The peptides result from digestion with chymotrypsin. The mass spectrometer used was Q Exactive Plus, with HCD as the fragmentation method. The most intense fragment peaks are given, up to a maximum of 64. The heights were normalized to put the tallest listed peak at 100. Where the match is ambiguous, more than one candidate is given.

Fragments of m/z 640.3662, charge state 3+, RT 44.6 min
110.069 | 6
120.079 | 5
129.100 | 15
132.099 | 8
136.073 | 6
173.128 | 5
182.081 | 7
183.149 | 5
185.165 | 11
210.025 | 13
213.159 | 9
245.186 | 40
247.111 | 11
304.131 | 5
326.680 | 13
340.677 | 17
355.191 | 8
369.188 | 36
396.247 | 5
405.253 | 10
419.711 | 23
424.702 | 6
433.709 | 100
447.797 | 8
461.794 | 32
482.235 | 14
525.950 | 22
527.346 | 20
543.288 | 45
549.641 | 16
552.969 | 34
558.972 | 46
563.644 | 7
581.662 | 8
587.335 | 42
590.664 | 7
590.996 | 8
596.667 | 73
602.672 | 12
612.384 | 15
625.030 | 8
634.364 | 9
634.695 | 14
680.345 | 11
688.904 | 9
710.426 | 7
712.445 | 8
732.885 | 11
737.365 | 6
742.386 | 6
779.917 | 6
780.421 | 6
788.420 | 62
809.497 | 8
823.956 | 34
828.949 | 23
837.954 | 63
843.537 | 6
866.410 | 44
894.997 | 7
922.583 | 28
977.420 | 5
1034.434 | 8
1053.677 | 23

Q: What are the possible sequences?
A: TVRADHGEPIGRGTKVIL (confidence 99%)

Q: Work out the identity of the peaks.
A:
110.069,Imm-H
132.099,y1
173.128,a2
185.165,internal-VI-CO
213.159,internal-VI
245.186,y2
340.677,b6^2
369.188,b7^2
424.702,b8-H2O^2
433.709,b8^2
482.235,b9^2
527.346,y10^2
543.288,b5
634.364,precursor-H2O^3
634.695,precursor-NH3^3
680.345,b6
688.904,y13^2
737.365,b7
788.420,b15^2
828.949,b16-H2O^2
837.954,b16^2
843.537,y8
866.410,b8
1053.677,y10